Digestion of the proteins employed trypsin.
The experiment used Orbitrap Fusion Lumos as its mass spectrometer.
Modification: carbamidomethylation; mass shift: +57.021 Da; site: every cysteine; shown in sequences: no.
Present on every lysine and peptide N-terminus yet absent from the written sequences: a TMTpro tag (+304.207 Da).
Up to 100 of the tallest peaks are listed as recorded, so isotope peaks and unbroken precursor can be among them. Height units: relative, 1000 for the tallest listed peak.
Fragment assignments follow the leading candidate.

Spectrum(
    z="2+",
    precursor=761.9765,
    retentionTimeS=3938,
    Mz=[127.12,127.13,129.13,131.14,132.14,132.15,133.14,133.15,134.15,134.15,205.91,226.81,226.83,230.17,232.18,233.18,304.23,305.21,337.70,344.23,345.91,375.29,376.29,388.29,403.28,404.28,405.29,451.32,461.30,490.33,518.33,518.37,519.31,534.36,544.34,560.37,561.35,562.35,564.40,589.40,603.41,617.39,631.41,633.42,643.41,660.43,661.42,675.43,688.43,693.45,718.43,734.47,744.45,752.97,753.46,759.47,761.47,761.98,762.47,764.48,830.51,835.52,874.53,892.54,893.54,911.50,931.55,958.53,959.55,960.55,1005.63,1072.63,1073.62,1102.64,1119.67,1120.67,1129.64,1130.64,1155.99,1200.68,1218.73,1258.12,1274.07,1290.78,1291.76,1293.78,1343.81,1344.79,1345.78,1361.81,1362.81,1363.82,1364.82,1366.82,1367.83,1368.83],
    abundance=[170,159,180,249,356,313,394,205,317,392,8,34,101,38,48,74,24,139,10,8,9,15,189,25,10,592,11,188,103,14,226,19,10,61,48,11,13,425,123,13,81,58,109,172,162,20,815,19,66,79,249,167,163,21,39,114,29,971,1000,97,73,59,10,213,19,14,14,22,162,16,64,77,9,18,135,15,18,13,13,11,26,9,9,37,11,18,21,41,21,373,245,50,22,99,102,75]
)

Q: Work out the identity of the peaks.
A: precursor++ = 761.98, b1 = 404.28, tag reporter = 133.14, tag reporter = 134.15, tag reporter = 132.14, tag reporter = 134.15, tag reporter = 132.15, tag reporter = 131.14, b2 = 518.33, y6 = 892.54, tag reporter = 133.15, a1 = 376.29, y1 = 451.32, tag reporter = 129.13, tag reporter = 127.12, b7 = 959.55, tag reporter = 127.13, whole tag = 305.21, y8 = 1119.67, y2 = 564.40, b5 = 759.47, b3 = 631.41, y4 = 764.48, a3 = 603.41, y3 = 693.45, b8 = 1072.63, b6 = 830.51, b4 = 688.43, y7 = 1005.63, y5 = 835.52, precursor-NH3++ = 753.46, precursor-H2O++ = 752.97, y3-H2O = 675.43, y6 isotope = 893.54, y8-NH3 = 1102.64, b7 isotope = 960.55, y8 isotope = 1120.67, a7 = 931.55, a2 = 490.33, b1 isotope = 405.29, y6-H2O = 874.53

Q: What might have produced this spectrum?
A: VNIGAAELK - 0.99

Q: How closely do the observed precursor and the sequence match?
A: The mass error is +0.6 ppm, as the calculated m/z is 761.9761.

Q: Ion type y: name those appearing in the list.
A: y1, y2, y3, y4, y5, y6, y7 and y8.

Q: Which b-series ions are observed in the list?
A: b1, b2, b3, b4, b5, b6, b7 and b8.

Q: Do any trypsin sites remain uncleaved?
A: Missed cleavages: none.